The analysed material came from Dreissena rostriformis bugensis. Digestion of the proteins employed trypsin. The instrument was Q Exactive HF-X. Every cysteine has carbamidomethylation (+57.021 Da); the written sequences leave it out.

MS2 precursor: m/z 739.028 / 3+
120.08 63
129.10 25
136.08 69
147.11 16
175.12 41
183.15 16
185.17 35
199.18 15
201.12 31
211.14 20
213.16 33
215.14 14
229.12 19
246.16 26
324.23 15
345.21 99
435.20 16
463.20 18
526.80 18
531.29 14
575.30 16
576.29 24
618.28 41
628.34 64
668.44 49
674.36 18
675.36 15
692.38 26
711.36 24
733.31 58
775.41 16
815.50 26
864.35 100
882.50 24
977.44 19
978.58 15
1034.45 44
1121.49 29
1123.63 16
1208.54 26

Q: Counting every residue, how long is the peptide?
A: Peptide length = 20 residues.

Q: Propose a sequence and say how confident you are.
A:
  QFGFLVLTTSSGIMDNEEAR, probability 99%

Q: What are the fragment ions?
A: immonium F = 120.08 | y1 = 175.12 | int. LV-CO = 185.17 | int. LV = 213.16 | int. LT = 215.14 | y2 = 246.16 | b4-NH3 = 463.20 | b5-H2O = 575.30 | b5-NH3 = 576.29 | y5 = 618.28 | b6-H2O = 674.36 | b6-NH3 = 675.36 | b6 = 692.38 | y6 = 733.31 | y7 = 864.35 | y8 = 977.44 | y9 = 1034.45 | y10 = 1121.49 | y11 = 1208.54